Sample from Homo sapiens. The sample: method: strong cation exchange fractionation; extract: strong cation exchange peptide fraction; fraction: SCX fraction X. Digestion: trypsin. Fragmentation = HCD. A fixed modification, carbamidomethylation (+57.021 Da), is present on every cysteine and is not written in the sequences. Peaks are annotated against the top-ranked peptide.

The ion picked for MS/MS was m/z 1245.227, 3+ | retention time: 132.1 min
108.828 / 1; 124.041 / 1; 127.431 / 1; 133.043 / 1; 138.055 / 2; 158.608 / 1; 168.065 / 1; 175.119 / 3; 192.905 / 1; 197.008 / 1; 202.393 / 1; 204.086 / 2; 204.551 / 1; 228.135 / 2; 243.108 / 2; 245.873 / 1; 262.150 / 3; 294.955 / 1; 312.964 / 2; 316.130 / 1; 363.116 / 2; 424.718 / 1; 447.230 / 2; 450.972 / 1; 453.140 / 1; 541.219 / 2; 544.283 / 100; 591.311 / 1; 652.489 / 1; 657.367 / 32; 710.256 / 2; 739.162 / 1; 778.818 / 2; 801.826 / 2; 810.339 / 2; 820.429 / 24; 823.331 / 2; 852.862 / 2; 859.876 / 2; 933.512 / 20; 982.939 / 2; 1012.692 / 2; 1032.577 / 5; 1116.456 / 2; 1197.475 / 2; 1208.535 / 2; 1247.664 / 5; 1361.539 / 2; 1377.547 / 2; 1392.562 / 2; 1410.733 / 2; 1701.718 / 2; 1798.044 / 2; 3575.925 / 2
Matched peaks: {"y5": 544.28, "y6": 657.37, "y7": 820.43, "y8": 933.51, "y9": 1032.58, "y11": 1247.66, "y2": 262.15, "y1": 175.12, "y4": 447.23, "int(QV)": 228.14, "b16^2": 859.88, "b8-17": 823.33, "int(NQ)": 243.11, "b15^2": 810.34, "y12": 1410.73, "b16-17": 1701.72, "b5": 541.22, "b7-17": 710.26, "b12-17": 1197.48, "b15-17^2": 801.83, "Imm-C(cam)": 133.04, "int(WE)": 316.13, "int(ECY)": 453.14}
Best match: QGMSHGELSSEAYNQVWEECYSQVLYLPGQSR at M+1
Confidence: probable
Next best: none
Elemental formula: C161H238N44O55S2; Monoisotopic mass: 3731.6621 Da; Bonds covered: 13 of 31; Protein's organism: Homo sapiens